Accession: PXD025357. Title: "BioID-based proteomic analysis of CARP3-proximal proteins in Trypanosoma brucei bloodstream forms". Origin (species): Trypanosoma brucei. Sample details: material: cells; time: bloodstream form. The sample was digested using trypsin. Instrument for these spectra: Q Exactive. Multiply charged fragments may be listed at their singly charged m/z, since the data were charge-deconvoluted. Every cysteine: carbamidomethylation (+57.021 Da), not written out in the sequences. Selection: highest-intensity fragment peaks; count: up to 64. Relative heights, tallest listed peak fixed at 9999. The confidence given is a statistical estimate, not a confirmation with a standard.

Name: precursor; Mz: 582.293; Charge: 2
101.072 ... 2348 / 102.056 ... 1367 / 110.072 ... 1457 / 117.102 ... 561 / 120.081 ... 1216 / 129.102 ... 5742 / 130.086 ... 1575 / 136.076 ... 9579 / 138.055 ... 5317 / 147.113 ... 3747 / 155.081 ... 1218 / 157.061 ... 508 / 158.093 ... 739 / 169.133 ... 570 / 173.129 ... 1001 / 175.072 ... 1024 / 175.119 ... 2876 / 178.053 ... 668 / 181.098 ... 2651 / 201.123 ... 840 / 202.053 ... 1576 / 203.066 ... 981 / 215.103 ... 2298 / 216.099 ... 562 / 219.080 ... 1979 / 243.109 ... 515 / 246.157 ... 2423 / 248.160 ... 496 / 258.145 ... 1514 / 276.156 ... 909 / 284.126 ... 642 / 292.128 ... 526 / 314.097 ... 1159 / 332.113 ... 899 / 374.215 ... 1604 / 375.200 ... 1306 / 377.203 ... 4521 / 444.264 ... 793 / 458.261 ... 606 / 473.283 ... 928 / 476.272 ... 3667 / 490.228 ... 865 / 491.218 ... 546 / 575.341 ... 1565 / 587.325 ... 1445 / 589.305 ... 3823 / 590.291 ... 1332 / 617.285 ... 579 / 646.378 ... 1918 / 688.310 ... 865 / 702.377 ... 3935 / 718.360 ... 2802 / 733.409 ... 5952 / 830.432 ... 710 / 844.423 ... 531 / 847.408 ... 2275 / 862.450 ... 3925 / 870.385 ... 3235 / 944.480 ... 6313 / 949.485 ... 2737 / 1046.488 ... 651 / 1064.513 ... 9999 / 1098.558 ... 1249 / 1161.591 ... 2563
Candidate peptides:
* VN(deam)SESAVVTEK | 99%
Elemental formula: C48H82N12O21 | Monoisotopic mass: 1162.5717 Da | Explained intensity: 40% | Backbone bonds with an ion: 10 of 10
What each peak is:
imm(E) 102.056
y1-H2O 129.102
y1-NH3 130.086
y1 147.113
b2 215.103
y2-H2O 258.145
y2 276.156
b3-H2O 284.126
y3 377.203
y4-H2O 458.261
y4 476.272
y5 575.341
y6 646.378
b7 688.310
y7 733.409
y8 862.450
y9 949.485
y10 1064.513